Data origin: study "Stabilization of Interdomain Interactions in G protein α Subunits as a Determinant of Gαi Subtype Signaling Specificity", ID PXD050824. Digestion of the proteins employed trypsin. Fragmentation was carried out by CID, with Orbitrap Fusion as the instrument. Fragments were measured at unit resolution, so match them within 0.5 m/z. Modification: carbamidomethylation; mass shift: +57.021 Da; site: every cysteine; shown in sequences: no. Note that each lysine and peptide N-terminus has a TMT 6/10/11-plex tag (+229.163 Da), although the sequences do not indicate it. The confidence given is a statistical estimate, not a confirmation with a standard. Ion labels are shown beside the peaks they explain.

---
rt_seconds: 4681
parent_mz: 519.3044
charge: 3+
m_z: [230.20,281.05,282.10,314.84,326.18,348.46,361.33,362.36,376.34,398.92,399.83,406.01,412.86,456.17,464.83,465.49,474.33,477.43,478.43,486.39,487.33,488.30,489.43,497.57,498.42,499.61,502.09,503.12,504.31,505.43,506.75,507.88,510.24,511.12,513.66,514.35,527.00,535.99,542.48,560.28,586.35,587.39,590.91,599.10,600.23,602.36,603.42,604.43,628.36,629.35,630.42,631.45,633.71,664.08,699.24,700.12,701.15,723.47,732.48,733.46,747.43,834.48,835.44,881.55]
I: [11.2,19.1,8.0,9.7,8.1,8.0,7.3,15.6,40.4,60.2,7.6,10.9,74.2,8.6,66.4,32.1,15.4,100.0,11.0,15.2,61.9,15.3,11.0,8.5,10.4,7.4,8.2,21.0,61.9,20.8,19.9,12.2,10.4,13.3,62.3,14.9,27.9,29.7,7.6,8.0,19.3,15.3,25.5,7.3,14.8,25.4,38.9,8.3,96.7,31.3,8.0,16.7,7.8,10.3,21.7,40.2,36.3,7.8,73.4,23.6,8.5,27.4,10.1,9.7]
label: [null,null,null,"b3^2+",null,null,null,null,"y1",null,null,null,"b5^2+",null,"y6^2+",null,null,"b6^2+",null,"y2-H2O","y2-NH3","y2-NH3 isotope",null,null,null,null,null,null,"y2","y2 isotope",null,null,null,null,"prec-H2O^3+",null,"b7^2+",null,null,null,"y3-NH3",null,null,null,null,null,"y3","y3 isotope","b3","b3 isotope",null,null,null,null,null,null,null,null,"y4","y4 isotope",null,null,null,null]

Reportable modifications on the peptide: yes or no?
No modification to report.

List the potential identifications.
FNHPVEVQK, 0.99

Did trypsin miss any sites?
No site was missed.

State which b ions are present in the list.
b3, b5, b6 and b7.

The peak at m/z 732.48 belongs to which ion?
It is y4 at m/z 732.48: the last 4 residues (EVQK), charge 1+.

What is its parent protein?
Kinesin-like protein KIF14 (KIF14, Q15058), residues 898 to 906.